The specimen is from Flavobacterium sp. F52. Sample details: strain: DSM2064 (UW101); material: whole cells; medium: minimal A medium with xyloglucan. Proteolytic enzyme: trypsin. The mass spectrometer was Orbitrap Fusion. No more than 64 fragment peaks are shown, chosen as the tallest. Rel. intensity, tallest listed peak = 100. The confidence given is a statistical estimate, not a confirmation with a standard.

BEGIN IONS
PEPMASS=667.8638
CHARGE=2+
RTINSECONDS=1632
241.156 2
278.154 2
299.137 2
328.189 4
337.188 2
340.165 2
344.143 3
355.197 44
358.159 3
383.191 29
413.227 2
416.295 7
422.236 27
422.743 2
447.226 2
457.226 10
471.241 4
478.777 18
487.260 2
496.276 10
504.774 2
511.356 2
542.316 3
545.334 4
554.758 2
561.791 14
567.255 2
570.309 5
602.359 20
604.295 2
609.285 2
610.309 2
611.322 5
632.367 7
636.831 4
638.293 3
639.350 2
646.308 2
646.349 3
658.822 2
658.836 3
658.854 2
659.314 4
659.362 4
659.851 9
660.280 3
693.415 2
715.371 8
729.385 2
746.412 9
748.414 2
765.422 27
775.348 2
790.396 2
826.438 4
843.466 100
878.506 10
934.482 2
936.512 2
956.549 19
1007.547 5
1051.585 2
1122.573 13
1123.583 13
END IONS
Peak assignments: y3 at 416.30 | y4 at 545.33 | y5 at 602.36 | y6 at 765.42 | y7 at 878.51 | y8 at 1007.55 | y9 at 1122.57 | y9^2+ at 561.79 | y10^2+ at 611.32 | b3 at 328.19 | b4 at 457.23 | b5 at 570.31 | b7 at 790.40 | b6-H2O at 715.37 | a5 at 542.32 | precursor-H2O^2+ at 658.85 | VDE internal at 344.14 | DEL internal at 358.16 | y9 M+1 at 1123.58
Top hit: LVDELYGEIRK
How sure: probable
Elemental formula: C60H99N15O19
Calculated mass: 1333.7242 Da
Precursor mass error: -8.3 ppm
Explained intensity: 31%
Bond coverage: 8 of 10
Observed mass: 1333.713 Da